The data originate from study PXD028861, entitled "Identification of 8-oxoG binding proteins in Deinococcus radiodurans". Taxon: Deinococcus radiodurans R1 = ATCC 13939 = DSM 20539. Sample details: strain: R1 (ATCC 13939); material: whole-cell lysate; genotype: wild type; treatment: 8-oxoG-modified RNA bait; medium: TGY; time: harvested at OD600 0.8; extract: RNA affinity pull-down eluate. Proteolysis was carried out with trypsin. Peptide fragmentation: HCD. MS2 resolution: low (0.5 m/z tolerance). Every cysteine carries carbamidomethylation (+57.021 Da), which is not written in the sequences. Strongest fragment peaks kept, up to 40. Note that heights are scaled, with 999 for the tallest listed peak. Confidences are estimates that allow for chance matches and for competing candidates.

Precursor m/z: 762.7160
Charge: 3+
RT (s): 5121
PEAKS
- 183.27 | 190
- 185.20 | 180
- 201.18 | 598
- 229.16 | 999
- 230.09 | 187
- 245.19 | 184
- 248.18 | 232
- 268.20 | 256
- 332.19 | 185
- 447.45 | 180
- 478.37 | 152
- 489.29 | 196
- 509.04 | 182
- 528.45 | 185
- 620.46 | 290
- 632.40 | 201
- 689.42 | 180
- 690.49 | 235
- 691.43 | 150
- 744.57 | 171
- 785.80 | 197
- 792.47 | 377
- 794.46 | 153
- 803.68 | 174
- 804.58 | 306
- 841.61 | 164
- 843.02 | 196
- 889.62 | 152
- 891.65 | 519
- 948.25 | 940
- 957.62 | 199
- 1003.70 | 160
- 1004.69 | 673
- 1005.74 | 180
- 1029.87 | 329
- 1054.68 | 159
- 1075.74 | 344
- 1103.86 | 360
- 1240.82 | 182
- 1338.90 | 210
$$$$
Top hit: VEYPIDPTMHVLVGDGSEVTK [0.99]
Theoretical neutral mass: 2285.1249 Da
Precursor error: +0.5 ppm
Bonds covered: 12 of 20
Protein's organism: Deinococcus radiodurans
Residues whose order the peaks leave open: V1-E2, P7-M9, G14-D15, G16-V19, T20-K21
Peak identities:
  229.16 b2
  948.25 y18²⁺
  1004.69 y10
  201.18 a2
  891.65 y9
  792.47 y8
  1103.86 y11
  1029.87 y19²⁺
  620.46 y6
  248.18 y2
  785.80 y15²⁺
  843.02 y16²⁺
  489.29 b4
  245.19 b4²⁺
  1240.82 y12
  1005.74 y10+i
  689.42 b12-H2O²⁺ or a6